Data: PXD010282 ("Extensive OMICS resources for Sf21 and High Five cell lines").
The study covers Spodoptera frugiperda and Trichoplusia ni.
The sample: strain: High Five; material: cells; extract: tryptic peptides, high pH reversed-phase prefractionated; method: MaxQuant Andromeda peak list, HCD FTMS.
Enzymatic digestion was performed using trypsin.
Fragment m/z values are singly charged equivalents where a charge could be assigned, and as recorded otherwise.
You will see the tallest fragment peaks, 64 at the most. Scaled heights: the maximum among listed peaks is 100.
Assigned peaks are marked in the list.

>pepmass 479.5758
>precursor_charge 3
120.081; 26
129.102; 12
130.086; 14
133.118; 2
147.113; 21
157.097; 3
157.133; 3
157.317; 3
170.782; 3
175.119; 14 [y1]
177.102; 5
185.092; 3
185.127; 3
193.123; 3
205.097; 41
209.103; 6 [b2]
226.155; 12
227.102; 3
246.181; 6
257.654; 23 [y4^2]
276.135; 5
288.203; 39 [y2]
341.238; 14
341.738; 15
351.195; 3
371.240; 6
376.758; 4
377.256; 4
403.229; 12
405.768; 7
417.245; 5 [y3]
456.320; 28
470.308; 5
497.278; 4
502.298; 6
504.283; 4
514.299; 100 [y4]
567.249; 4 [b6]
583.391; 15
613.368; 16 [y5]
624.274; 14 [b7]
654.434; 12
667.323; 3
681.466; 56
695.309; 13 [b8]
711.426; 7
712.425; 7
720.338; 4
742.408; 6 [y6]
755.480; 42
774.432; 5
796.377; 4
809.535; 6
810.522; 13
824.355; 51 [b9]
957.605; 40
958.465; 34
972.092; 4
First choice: AHN(+0.98)AATGAEVPELR
Confidence: fairly high
Error: +0.0 ppm; Backbone bonds with an ion: 9 of 13; Protein: ER membrane protein complex subunit 1 (LOC113496338, A0A7E5VSR4); Position in protein: 314-327; Organism: Trichoplusia ni